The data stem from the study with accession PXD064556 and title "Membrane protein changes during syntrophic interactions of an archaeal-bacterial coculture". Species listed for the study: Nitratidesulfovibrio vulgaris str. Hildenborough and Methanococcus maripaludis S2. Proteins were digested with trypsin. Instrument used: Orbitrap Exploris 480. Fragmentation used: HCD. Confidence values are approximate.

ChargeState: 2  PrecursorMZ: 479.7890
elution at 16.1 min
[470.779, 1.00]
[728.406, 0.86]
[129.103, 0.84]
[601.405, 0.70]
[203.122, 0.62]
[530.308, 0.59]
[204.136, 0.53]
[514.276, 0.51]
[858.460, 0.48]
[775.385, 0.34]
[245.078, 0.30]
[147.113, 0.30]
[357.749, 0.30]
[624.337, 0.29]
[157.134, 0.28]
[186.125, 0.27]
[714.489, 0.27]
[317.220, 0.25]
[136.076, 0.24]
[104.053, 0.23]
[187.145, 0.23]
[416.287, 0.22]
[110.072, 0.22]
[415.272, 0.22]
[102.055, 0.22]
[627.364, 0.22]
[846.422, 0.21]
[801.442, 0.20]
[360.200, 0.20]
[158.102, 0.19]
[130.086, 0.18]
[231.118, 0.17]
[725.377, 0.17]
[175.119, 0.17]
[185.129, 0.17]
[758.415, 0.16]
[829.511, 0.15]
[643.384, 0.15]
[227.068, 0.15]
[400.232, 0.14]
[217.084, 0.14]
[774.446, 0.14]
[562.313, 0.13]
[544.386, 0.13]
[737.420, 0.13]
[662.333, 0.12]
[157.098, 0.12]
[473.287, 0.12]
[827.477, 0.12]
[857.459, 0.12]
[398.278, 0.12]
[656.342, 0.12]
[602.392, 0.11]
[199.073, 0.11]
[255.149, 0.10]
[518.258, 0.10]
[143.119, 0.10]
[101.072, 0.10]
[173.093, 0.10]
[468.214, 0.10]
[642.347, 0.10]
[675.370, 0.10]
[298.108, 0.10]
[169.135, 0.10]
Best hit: EDLGKVIGK 90%
Formula: C42H75N11O14 | Calculated monoisotopic mass: 957.5495 Da | Error: +14.5 ppm | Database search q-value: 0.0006 | Protein match: RNA-binding protein KhpA (khpA, Q72DU1) | Location: 40-48 | Precursor neutral mass: 957.563 Da | Stretches of unproven order: none
Peak assignments:
  147.113 y1
  204.136 y2
  317.220 y3
  416.287 y4
  544.386 y5
  601.405 y6
  714.489 y7
  357.749 y7^2
  829.511 y8
  245.078 b2
  642.347 b6
  129.103 y1-18
  130.086 y1-17
  186.125 y2-18
  398.278 y4-18
  227.068 b2-18
  624.337 b6-18
  737.420 b7-18
  102.055 a1
  217.084 a2
  470.779 p-18^2
Probably co-isolated: EADLGIAGGR (2+, m/z 479.75): y1 175.119, y4 360.200, y5 473.287, y6 530.308, y8 758.415